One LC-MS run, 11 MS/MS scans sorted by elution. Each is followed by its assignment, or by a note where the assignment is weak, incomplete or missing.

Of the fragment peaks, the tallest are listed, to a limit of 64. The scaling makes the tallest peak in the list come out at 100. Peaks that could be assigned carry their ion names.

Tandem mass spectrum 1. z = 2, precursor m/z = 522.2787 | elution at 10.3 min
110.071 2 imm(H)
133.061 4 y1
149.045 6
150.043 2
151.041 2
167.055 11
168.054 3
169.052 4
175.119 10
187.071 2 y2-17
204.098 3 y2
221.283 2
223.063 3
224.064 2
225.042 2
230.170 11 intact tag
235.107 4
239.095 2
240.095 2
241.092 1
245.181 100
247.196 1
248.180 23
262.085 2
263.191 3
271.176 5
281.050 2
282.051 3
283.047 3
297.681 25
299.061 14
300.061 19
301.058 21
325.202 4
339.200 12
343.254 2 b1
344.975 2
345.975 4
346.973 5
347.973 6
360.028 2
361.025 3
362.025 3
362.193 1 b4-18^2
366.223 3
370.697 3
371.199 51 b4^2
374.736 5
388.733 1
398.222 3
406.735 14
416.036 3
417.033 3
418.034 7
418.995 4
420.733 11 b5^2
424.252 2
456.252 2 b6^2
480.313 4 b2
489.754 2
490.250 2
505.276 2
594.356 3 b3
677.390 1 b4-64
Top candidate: [+229.1629]-IHNM[+15.9949]VAN, 0.99

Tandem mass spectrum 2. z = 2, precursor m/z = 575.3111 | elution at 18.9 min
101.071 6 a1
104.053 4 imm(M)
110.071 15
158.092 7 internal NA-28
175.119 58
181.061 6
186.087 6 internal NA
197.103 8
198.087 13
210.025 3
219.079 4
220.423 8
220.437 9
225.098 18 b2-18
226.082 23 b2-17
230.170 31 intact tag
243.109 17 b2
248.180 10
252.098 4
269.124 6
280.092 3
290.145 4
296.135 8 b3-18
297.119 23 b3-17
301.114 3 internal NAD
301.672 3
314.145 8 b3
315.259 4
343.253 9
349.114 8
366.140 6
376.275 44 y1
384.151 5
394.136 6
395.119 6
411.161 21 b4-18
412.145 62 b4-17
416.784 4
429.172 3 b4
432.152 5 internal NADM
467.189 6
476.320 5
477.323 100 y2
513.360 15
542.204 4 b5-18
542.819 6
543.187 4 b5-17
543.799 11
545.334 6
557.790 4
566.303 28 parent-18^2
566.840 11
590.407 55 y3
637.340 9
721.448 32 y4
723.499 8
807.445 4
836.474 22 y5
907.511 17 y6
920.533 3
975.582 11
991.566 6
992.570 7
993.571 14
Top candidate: QNADMLTK[+229.1629], 0.99

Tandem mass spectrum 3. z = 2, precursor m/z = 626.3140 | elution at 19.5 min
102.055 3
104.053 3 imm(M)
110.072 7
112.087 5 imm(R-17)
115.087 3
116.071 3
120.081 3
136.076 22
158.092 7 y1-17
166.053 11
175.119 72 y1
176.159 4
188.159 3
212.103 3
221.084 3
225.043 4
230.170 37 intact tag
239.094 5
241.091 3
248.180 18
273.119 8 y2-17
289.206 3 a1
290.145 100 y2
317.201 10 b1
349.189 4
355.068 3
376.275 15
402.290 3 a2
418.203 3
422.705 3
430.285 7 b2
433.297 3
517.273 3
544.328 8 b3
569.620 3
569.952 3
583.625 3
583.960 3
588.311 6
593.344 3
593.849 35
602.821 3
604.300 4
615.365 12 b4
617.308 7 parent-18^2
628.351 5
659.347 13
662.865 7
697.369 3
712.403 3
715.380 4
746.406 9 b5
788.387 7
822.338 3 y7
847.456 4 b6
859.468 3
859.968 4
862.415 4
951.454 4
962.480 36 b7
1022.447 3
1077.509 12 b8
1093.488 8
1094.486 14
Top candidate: [+229.1629]-SLNAMTDDR, 0.99

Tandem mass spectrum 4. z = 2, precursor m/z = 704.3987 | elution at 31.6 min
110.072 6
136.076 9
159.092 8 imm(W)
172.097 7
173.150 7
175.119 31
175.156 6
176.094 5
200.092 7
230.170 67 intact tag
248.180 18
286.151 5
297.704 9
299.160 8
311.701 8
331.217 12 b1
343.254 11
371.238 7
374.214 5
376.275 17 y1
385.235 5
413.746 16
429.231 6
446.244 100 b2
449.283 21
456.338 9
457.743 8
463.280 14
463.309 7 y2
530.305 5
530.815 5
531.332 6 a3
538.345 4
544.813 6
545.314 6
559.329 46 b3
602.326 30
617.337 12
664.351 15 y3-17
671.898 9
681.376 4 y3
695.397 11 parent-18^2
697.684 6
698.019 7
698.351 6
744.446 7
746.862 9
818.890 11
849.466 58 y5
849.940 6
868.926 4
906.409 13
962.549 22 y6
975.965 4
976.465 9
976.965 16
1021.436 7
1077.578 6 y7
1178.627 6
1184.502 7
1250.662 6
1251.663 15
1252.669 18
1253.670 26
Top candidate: [+229.1629]-TDIPAW[+31.9898]SK[+229.1629], 0.90

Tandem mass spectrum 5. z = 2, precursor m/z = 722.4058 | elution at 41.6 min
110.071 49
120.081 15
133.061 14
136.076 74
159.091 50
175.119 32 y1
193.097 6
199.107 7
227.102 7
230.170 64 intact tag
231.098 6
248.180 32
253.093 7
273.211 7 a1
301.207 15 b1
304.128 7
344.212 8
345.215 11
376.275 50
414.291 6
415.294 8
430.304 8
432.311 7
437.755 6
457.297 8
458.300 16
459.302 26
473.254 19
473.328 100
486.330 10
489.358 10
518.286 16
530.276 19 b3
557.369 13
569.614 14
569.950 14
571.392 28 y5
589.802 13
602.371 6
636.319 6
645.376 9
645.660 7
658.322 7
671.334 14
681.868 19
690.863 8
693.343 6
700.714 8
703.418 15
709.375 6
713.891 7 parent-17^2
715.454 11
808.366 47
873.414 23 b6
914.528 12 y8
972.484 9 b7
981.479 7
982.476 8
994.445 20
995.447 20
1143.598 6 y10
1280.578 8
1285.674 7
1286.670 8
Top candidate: [+229.1629]-ANDVEN[+0.9840]VLALR, 0.50

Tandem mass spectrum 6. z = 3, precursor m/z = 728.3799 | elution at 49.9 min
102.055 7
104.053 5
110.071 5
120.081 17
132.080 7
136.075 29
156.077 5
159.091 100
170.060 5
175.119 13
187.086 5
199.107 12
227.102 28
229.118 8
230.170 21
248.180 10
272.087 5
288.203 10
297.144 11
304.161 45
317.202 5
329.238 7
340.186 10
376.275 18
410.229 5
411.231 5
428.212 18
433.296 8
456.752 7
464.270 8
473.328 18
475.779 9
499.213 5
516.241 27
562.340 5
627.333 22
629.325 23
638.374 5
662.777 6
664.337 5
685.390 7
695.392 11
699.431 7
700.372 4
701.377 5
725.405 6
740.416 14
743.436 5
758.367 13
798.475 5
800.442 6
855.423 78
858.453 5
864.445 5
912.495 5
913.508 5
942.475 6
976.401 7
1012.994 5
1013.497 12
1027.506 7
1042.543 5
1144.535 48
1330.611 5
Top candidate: unidentified

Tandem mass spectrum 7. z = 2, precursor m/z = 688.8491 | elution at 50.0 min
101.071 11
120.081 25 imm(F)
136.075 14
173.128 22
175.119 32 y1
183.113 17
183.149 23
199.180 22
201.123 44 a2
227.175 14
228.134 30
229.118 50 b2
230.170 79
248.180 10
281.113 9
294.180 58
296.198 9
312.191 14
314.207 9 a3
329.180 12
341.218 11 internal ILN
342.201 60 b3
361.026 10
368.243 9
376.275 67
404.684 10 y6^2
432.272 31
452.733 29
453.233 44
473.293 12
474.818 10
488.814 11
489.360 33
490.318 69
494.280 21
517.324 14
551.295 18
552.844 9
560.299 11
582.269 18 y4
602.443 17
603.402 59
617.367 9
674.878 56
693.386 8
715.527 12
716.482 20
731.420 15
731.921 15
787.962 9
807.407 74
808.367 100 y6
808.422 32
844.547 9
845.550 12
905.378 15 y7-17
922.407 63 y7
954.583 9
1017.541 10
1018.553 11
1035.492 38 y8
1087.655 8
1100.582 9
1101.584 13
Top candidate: LDILNPEEFMR, 0.99

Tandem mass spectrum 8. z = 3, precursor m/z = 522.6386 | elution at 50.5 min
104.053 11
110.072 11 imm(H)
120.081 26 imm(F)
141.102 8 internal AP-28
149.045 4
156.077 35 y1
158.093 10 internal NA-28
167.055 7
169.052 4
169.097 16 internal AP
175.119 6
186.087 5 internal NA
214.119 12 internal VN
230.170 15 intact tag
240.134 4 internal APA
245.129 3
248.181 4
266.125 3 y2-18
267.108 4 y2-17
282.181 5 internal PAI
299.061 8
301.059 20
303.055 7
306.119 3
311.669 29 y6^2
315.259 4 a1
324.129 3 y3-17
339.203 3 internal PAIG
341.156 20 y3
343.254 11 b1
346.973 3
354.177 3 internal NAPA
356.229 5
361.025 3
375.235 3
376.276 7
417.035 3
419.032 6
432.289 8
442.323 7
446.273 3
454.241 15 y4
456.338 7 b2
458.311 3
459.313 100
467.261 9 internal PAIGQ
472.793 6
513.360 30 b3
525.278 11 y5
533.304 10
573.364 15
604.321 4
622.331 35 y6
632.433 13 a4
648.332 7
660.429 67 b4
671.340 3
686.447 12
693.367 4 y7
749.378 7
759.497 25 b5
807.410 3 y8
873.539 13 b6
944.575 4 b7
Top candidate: [+229.1629]-ILGFVNAPAIGQH, 0.99

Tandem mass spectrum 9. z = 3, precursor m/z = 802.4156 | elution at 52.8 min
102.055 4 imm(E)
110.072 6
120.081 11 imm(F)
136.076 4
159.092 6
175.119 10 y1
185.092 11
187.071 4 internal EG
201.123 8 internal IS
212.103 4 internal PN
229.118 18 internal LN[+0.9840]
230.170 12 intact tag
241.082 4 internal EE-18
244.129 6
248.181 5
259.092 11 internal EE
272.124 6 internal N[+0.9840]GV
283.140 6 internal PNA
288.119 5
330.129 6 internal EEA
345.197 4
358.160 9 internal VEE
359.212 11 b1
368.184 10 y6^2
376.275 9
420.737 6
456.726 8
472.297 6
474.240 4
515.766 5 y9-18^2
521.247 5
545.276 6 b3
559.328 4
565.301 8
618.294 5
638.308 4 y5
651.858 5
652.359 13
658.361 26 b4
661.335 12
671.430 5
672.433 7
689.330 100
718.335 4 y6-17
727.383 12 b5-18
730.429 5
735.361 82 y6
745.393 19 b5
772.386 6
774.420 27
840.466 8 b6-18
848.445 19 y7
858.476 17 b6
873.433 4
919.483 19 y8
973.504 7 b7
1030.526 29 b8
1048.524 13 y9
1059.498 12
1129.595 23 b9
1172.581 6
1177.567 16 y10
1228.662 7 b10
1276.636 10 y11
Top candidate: [+229.1629]-EEGISLN[+0.9840]GVVEEALPNAMFR, 0.99

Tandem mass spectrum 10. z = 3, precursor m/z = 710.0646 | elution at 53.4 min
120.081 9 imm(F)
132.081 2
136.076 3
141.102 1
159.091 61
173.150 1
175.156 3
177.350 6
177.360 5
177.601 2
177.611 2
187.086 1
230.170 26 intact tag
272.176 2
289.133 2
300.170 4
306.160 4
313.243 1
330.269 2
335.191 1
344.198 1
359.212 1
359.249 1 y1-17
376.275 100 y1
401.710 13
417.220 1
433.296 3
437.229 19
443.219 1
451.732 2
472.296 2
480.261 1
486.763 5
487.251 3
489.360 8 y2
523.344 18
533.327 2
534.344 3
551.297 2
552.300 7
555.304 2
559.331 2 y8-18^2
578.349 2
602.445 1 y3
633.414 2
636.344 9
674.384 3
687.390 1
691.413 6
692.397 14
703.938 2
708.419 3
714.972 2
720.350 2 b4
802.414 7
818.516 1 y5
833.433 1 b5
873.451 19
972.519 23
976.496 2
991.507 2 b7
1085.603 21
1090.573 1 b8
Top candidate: [+229.1629]-FNDNLSAVSMDTLLK[+229.1629] with an M+2 precursor, 0.90

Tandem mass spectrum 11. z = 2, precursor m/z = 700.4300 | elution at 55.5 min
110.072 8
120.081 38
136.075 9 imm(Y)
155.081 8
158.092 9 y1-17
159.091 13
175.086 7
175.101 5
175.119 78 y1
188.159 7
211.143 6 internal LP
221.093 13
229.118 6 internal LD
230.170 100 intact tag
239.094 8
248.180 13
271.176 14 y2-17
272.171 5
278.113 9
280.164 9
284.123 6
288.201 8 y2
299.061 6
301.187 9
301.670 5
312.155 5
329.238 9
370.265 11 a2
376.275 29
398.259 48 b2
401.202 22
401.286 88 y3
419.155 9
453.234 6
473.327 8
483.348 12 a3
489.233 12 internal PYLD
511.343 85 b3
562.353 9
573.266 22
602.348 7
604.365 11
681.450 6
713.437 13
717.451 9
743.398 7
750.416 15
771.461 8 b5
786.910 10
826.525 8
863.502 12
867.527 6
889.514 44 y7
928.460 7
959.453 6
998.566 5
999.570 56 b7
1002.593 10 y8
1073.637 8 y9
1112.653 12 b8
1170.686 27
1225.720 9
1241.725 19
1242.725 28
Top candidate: [+229.1629]-PALPYLDILR, 0.99

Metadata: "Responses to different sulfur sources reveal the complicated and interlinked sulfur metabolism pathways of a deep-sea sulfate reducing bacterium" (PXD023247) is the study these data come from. Source organism: Oceanidesulfovibrio marinus. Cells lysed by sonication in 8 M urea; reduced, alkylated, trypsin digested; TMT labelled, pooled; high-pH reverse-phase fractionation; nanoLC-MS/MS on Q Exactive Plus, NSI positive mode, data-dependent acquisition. Conditions of this sample: run type: fraction series; strain: CS1; material: cells. The protease used was trypsin. Instrument used: Q Exactive Plus. Fragmentation used: HCD.